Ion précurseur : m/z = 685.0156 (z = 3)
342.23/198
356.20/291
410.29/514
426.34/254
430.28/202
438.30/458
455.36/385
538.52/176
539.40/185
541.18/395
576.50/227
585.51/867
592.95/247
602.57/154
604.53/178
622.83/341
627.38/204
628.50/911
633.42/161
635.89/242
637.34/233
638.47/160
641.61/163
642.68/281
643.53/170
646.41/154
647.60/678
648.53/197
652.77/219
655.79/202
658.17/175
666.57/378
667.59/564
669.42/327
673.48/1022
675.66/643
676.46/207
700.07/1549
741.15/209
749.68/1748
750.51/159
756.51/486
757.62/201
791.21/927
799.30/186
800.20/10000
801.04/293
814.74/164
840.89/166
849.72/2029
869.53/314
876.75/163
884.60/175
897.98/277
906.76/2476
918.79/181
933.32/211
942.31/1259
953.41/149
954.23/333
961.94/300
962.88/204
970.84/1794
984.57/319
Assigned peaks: [(800.20, "y15(2+)"), (906.76, "y17(2+)"), (849.72, "y16(2+)"), (970.84, "y19(2+)"), (749.68, "y14(2+)"), (700.07, "y13(2+)"), (942.31, "y18(2+)"), (791.21, "y15-18(2+)"), (628.50, "y18(3+)"), (585.51, "y11(2+)"), (756.51, "y7"), (438.30, "b5-17"), (455.36, "b5"), (954.23, "b19(2+)"), (669.42, "y6"), (984.57, "y9"), (869.53, "y8"), (356.20, "b4"), (426.34, "y4"), (592.95, "b12(2+)"), (757.62, "y7+i")]
Candidate: LGANVTVNDGKDLSQDAHAK
Confidence: 99%
Mods: none; Molecular formula: C85H141N27O32; Calculated mass: 2052.0236 Da; Share of listed intensity explained: 70%; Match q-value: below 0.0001; Source protein: UDP-N-acetylmuramoylalanine--D-glutamate ligase (murD, A6QG83); Residues: 31-50; Neutral mass: 2052.025 Da

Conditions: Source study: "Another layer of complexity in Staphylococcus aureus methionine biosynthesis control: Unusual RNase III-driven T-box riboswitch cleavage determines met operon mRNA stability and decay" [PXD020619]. Material from Staphylococcus aureus subsp. aureus str. Newman was analysed. Peptides were produced with trypsin as the protease. Fragmentation type: CID. MS2 resolution: low (0.5 m/z tolerance).